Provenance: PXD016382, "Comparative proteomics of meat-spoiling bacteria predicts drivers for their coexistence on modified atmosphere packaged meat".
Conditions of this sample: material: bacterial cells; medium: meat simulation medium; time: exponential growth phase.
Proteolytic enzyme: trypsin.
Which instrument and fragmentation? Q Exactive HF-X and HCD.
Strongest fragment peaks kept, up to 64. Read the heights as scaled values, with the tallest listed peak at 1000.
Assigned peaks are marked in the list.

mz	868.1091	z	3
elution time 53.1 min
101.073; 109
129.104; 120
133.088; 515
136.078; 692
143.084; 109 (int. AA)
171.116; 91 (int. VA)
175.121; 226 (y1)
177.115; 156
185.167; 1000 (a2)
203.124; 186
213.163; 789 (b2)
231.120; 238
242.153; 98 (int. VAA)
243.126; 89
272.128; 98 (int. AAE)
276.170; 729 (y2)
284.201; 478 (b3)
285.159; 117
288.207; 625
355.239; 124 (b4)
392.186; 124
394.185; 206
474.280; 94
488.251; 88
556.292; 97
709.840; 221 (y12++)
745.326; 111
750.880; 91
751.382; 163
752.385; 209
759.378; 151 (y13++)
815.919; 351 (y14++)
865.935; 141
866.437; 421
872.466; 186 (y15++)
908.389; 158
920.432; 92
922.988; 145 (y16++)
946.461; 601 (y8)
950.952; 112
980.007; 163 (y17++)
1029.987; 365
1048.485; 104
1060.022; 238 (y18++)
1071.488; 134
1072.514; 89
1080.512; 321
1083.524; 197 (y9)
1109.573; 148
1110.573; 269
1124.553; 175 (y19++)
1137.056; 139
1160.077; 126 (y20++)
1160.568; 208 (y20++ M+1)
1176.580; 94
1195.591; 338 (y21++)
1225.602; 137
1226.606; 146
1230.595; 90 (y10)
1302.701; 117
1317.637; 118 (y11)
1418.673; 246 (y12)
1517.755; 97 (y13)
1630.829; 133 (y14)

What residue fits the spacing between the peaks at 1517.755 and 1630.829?
For a gap of 113.074, the match is leucine or isoleucine (L/I), with residue mass 113.084.

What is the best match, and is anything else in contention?
IVAAEC[Carbamidomethyl]NTILVTSFHPELSEDTR
Reliability: confident, 99%

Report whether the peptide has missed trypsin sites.
None were missed.

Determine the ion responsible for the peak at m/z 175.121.
Peak m/z 175.121 -> y1: the last residue (R), charge 1+.

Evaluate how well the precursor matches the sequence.
Calculated m/z 868.0988 implies an error of +11.9 ppm.

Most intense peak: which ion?
The annotation at m/z 185.167 is a2, which stands for the first 2 residues (IV), charge 1+, minus CO.